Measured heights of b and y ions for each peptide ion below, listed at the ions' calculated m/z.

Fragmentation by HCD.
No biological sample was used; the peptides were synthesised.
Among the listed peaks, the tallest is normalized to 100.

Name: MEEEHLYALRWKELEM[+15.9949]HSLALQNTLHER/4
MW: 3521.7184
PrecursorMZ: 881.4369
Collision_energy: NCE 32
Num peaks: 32
175.119 67 y1
261.090 41 b2
304.162 22 y2
385.201 13 y6++
390.133 20 b3
441.220 34 y3
449.230 10 y7++
541.291 17 y9++
554.305 24 y4
636.806 13 b10++
653.321 12 b15+++
655.352 38 y5
656.234 22 b5
709.879 13 y12++
777.030 32 b18+++
783.396 27 y13++
793.893 24 b12++
814.724 24 b19+++
838.403 38 b20+++
858.414 55 b13++
864.455 40 y21+++
876.098 35 b21+++
897.454 100 y7
914.956 12 b14++
918.784 13 b22+++
918.810 13 y22+++
956.504 17 y23+++
1010.538 70 y8
1081.575 66 y9
1121.525 12 b17++
1194.659 60 y10
1281.691 45 y11

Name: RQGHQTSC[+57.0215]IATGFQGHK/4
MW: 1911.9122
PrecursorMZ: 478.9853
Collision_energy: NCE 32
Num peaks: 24
147.113 34 y1
240.127 13 b4++
284.172 6 y2
304.157 15 b5++
337.174 3 y6++
341.193 15 y3
342.188 6 b3
354.680 23 b6++
387.698 7 y7++
398.196 26 b7++
433.207 24 b12+++
478.212 100 b8++
479.759 45 y9++
534.754 34 b9++
559.774 4 y10++
570.272 15 b10++
603.290 5 y11++
607.306 5 b5
616.320 12 y5
673.342 44 y6
774.389 64 y7
795.386 5 b7
845.426 21 y8
955.416 5 b8

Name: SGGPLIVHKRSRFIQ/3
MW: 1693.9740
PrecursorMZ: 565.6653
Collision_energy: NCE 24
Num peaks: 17
145.061 22 b2
147.076 5 y1
202.082 20 b3
299.135 5 b4
403.735 4 y6++
412.219 15 b5
467.783 7 y7++
525.303 12 b6
536.312 21 y8++
585.846 100 y9++
624.372 3 b7
642.388 85 y10++
698.930 41 y11++
747.457 70 y12++
774.960 5 b14++
775.968 60 y13++
804.478 36 y14++

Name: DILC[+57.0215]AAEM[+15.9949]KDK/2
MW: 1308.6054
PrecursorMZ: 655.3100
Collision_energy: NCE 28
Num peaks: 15
147.113 28 y1
229.118 70 b2
262.140 17 y2
342.202 27 b3
484.712 34 y8++
502.233 9 b4
537.270 10 y4
541.254 100 y9++
597.797 13 y10++
644.307 9 b6
666.313 14 y5
737.350 36 y6
808.387 47 y7
968.418 73 y8
1081.502 33 y9

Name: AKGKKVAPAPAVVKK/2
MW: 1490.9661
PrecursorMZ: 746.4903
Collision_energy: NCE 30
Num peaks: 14
200.139 40 b2
275.208 65 y2
385.256 37 b4
510.322 52 b11++
513.351 56 b5
559.856 87 b12++
609.390 81 b13++
683.456 61 b7
809.524 100 y8
851.546 47 b9
880.561 74 y9
979.630 82 y10
1107.725 55 y11
1217.773 79 b13